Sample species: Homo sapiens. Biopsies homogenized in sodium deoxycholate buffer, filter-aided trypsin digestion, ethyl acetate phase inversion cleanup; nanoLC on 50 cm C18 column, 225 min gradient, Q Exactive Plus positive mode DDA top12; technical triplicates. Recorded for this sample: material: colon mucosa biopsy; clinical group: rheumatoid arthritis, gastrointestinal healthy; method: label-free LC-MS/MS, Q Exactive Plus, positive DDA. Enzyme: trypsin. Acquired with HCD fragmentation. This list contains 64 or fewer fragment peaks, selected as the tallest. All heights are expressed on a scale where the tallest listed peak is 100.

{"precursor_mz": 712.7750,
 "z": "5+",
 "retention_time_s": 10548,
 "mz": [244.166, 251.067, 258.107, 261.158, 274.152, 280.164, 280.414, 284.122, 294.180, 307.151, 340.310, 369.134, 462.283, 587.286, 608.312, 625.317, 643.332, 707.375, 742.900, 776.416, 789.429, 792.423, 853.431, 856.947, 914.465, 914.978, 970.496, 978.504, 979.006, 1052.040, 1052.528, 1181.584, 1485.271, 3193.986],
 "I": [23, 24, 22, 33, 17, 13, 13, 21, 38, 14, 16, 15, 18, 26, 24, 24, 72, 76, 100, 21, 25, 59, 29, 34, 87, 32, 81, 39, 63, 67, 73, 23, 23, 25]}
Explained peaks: 258.107 internal EQ; 261.158 b2; 643.332 y10^2; 707.375 y11^2; 742.900 y12^2; 792.423 y13^2; 856.947 y14^2; 914.465 y15^2; 978.504 y16^2; 979.006 y16^2 isotope; 1052.040 y17^2
Best match: FIEQEKAKLEQLFQDEVAKAQQLREEQQR (90%)
Mods: none; Share of listed intensity explained: 51%; Bond coverage: 9 of 28; Residues whose order the peaks leave open: F1-I2, E3-L12, A20-R29